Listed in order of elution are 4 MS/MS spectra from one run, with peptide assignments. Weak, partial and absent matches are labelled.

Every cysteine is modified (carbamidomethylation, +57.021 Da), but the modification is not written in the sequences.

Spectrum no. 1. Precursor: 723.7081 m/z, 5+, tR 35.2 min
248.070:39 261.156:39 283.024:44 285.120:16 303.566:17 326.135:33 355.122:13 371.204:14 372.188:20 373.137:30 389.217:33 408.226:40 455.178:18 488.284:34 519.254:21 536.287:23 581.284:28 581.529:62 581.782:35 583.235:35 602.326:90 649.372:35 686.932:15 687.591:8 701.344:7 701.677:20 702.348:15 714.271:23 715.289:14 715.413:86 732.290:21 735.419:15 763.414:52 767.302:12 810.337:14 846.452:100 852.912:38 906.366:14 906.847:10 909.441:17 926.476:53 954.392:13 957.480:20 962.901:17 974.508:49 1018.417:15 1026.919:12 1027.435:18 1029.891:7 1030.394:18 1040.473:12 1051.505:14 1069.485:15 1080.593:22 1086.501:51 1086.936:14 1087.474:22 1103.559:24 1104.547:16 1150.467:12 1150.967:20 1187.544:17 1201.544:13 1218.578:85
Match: SCQDINECEHRNHTCN(+0.98)LQQTCYNLQGGFK isolated at M+2
Conf.: 25%
Next best: SCQDINECEHRN(+0.98)HTCNLQQTCYNLQGGFK isolated at M+2, 20%; SCQDIN(+0.98)ECEHRNHTCNLQQTCYNLQGGFK isolated at M+2, 15%; SCQDINECEHRNHTCNLQ(+0.98)QTCYNLQGGFK isolated at M+2, 5%
Identified fragments, assuming the first: y4 = 408.226 | y5 = 536.287 | y6 = 649.372 | y7 = 763.414 | y8 = 926.476 | y9 = 1086.501 | y10 = 1187.544 | b2 = 248.070 | b11^2 = 715.289 | y5-NH3 = 519.254 | y8-NH3 = 909.441 | y9-NH3 = 1069.485

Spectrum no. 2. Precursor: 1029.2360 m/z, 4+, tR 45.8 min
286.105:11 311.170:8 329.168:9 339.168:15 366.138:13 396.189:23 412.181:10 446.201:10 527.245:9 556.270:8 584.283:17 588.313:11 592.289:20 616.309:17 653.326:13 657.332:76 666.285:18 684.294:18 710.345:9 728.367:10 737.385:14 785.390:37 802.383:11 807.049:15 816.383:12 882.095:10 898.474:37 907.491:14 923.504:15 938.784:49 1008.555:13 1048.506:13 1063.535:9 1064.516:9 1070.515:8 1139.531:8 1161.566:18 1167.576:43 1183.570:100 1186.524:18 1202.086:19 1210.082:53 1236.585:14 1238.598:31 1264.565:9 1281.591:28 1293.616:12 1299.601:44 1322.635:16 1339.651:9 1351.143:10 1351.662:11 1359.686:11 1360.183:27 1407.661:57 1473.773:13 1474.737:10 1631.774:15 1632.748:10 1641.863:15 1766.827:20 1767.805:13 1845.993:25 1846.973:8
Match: MSTVHEILCKLSLEGDHSTPPSAYGSVKAYTN(+0.98)FDAER isolated at M+2
Conf.: 20%
Next best: MSTVHEILCKLSLEGDHSTPPSAYGSVKAYTNFDAER isolated at M+3, 10%
Identified fragments, assuming the first: b14 = 1641.863 | y14-H2O^2 = 802.383 | b9-H2O^2 = 527.245 | b22-NH3^2 = 1202.086

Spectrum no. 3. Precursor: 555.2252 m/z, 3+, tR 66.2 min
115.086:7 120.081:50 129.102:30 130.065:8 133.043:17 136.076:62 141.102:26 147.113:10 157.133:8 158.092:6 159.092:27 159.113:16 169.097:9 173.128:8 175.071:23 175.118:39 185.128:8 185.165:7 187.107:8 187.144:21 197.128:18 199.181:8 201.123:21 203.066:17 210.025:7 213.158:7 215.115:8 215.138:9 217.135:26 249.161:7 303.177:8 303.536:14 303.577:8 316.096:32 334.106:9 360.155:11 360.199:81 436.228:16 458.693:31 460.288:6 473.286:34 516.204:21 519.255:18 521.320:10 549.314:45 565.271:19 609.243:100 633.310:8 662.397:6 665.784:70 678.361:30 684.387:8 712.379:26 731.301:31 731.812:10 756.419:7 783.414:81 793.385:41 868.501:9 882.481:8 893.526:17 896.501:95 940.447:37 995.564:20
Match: DSMIWDCTCIGAGR and a sodium ion in place of a proton (+21.982 Da), position not fixed by the fragments
Conf.: 90%
Identified fragments: y1 = 175.118 | y3 = 303.177 | y4 = 360.199 | y5 = 473.286 | y6 = 633.310 | y9^2 = 516.204 | y10^2 = 609.243 | y11^2 = 665.784 | y12^2 = 731.301 | b2 = 203.066 | b3 = 334.106 | y1-NH3 = 158.092 | y2-NH3 = 215.115 | b3-H2O = 316.096 | a2 = 175.071 | imm(C(cam)) = 133.043 | imm(W) = 159.092

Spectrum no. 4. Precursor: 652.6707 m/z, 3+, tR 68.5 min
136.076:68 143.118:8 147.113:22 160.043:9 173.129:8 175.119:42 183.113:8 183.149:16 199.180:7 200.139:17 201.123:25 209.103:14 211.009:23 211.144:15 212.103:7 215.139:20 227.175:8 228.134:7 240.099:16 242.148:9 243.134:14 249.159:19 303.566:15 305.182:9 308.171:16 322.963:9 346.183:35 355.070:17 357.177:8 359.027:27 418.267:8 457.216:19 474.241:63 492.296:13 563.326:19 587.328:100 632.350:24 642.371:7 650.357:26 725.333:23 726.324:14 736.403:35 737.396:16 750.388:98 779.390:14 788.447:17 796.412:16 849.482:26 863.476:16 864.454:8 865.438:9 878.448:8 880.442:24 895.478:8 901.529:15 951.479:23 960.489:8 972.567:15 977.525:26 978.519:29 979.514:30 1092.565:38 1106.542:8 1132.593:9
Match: GRDQGPNVCALQ(+0.98)QILGTK
Conf.: 70%
Next best: GRDQGPNVCALQQ(+0.98)ILGTK, 30%
Identified fragments, assuming the first: y1 = 147.113 | y3 = 305.182 | y4 = 418.267 | y7 = 788.447 | y8 = 901.529 | y9 = 972.567 | y10 = 1132.593 | y14^2 = 750.388 | b4 = 457.216 | b7 = 725.333 | y4-NH3^2 = 201.123 | y6-NH3 = 642.371

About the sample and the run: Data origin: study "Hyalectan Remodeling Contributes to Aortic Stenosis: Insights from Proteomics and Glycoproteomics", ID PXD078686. Source organism: Homo sapiens. Human aortic valve leaflets from heart transplant donors (controls) and from patients with calcific aortic valve disease, the latter split into noncalcified and calcified regions, were profiled by extracellular matrix proteomics to study hyalectan remodelling. This dataset holds the guanidine hydrochloride (core matrisome) extracts. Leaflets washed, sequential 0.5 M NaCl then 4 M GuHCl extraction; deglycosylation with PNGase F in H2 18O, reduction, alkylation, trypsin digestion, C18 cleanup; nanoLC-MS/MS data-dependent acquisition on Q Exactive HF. Recorded for this sample: material: aortic valve leaflet; extract: 4 M guanidine hydrochloride extract (core matrisome), deglycosylated. Enzymatic digestion was performed using trypsin. Instrument = Q Exactive HF; fragmentation = HCD.